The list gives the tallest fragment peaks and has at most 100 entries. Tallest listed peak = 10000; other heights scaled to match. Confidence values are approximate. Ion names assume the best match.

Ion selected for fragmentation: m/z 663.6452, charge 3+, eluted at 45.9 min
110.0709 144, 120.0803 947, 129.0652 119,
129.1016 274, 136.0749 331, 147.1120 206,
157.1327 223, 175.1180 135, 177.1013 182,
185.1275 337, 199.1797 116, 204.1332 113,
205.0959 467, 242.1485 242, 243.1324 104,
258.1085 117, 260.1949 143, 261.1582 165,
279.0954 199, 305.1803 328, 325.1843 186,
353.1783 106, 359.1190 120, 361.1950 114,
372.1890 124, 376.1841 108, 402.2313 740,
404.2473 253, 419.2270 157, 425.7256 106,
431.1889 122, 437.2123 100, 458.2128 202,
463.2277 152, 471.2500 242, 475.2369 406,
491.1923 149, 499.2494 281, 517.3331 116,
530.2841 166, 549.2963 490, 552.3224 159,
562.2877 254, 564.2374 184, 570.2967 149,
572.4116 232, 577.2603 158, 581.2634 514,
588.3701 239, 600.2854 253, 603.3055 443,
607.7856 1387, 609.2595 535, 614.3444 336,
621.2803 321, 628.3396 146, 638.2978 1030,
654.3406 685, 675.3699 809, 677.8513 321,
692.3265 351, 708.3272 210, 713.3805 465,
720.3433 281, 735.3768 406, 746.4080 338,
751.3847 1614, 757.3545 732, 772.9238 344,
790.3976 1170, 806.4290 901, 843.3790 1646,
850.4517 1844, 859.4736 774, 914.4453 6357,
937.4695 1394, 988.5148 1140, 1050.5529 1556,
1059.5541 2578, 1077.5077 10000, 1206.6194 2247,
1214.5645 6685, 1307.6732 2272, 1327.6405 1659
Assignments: 175.1180 y1 +R, 361.1950 y2 +W, 475.2369 y3 +N, 638.2978 y4 +Y, 751.3847 y5 +L, 914.4453 y6 +Y, 1077.5077 y7 +Y, 1214.5645 y8 +H, 607.7856 y8²⁺, 1327.6405 y9 +L, 757.3545 y11²⁺ +GE, 843.3790 y13²⁺ +GD, 205.0959 b2 +FG, 458.2128 y3-NH3, 621.2803 y4-NH3, 720.3433 y10-NH3²⁺, 177.1013 a2, 243.1324 internal EL, 359.1190 internal GDGE, 437.2123 internal GELH, 110.0709 imm H, 120.0803 imm F, 136.0749 imm Y
Putative peptide: FGVGDGELHYYLYNWR
Chance of being right: 99%
Could also be: none in contention
Precursor error: -4.0 ppm
Share of listed intensity explained: 54%
Cleavages seen: 12 of 15
Protein match: Glycylpeptide N-tetradecanoyltransferase (PPAR00522_LOCUS17394, A0A7S0VEK5)
Probably mixed in: IALFLTEEEKNIAIVTGK (3+, m/z 663.71): 147.1120 y1, 185.1275 b2, 204.1332 y2, 305.1803 y3, 404.2473 y4, 517.3331 y5, 588.3701 y6

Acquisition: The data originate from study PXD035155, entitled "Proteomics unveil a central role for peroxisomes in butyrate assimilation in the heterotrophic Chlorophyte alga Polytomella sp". Organism: Polytomella sp. SAG 198.80. Sample conditions: strain: SAG 198.80; material: cells; medium: HAP medium with acetate (1 gC/L); time: exponential growth phase. Peptides were generated by digestion with trypsin. Instrument = Q Exactive HF.